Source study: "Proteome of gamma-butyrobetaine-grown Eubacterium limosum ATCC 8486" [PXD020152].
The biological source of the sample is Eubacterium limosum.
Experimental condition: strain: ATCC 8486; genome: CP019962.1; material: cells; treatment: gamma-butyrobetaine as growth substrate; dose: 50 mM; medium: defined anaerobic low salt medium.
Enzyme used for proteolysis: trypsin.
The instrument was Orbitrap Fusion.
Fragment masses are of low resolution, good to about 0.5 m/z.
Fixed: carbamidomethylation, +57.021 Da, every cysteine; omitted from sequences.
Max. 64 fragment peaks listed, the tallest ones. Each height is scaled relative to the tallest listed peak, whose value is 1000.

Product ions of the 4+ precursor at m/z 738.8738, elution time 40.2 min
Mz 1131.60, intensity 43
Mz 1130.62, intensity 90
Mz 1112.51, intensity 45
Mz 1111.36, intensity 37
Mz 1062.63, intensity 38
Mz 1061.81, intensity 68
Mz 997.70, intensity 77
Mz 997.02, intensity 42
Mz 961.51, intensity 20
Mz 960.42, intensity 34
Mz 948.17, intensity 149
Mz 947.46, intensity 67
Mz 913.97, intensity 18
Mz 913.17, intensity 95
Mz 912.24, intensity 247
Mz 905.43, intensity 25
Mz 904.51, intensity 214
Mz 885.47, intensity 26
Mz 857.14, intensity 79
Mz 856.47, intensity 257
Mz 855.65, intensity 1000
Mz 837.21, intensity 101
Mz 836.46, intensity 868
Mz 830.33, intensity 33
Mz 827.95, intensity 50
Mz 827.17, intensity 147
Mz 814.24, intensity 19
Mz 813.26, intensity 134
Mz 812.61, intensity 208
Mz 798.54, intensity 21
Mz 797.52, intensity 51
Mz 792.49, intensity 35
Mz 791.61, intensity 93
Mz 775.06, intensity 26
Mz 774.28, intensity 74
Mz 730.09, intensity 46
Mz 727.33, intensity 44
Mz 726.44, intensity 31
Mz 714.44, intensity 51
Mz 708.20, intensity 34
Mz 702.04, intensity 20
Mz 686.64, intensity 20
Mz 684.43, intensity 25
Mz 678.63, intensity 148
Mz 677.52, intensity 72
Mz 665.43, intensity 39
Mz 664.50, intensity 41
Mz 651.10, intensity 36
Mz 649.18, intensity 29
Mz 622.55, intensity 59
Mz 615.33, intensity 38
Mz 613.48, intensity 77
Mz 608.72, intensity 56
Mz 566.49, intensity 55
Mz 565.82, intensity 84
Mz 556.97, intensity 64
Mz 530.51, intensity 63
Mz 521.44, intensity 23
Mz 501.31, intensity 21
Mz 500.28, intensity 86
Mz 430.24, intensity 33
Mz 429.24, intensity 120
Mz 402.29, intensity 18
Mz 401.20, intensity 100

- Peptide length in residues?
  28 residues in total.

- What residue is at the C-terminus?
  Lysine (K).

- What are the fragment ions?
  797.52 (y6), 827.17 (y15^2), 855.65 (y16^2 +G), 912.24 (y17^2 +L), 947.46 (y18^2 +A), 997.02 (y19^2 +V), 812.61 (y23^3), 836.46 (y24^3 +A), 904.51 (y26^3 +GF), 960.42 (b9), 1130.62 (b11 +VA), 565.82 (b11^2), 429.24 (b4-H2O), 500.28 (b5-H2O), 615.33 (b6-H2O), 714.44 (b7-H2O), 791.61 (y14^2 or b16-H2O^2), 430.24 (b4-H2O 13C), 501.31 (b5-H2O 13C), 798.54 (y6 13C), 961.51 (b9 13C), 1131.60 (b11 13C)

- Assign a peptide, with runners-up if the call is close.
    ELGFADVVEVALGADLGAVEEAHHYVNK, probability 0.99

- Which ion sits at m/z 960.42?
  It is b9 at m/z 960.42: the first 9 residues (ELGFADVVE), charge 1+.

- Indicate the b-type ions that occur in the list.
  b9 and b11.

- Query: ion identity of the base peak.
  It is y16^2 at m/z 855.65: the last 16 residues (GADLGAVEEAHHYVNK), charge 2+.

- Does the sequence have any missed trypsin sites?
  Missed sites: 0.